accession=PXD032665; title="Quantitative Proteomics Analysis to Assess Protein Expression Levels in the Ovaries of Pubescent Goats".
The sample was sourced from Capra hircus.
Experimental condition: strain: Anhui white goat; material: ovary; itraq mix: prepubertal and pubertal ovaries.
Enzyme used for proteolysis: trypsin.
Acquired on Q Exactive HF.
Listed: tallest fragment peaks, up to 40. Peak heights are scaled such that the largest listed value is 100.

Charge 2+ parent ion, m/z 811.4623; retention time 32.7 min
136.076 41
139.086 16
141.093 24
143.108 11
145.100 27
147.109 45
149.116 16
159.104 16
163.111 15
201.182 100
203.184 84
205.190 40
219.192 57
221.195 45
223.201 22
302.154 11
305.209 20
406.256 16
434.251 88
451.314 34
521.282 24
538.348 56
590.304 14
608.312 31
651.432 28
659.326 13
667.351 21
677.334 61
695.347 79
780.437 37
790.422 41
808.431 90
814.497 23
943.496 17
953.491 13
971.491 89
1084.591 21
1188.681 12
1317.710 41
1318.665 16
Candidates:
1. (itraq8)-ESSSIYISK(itraq8), probability 0.99
Chemical formula: C58[13C]14H120N16[15N]2O23
Precursor error: -5.2 ppm
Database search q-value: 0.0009
Taxon: Capra hircus
Measured neutral mass: 1620.910 Da
Residues the ladder does not order: none
Peak annotations:
136.076 41 Y immonium
139.086 16 n/a
141.093 24 n/a
143.108 11 n/a
145.100 27 n/a
147.109 45 n/a
149.116 16 n/a
159.104 16 n/a
163.111 15 n/a
201.182 100 n/a
203.184 84 n/a
205.190 40 n/a
219.192 57 n/a
221.195 45 n/a
223.201 22 n/a
302.154 11 n/a
305.209 20 tag ion
406.256 16 a1
434.251 88 b1
451.314 34 y1
521.282 24 b2
538.348 56 y2
590.304 14 b3-H2O
608.312 31 b3
651.432 28 y3
659.326 13 n/a
667.351 21 a4
677.334 61 b4-H2O
695.347 79 b4
780.437 37 a5
790.422 41 b5-H2O
808.431 90 b5
814.497 23 y4
943.496 17 a6
953.491 13 b6-H2O
971.491 89 b6
1084.591 21 b7
1188.681 12 y8
1317.710 41 n/a
1318.665 16 n/a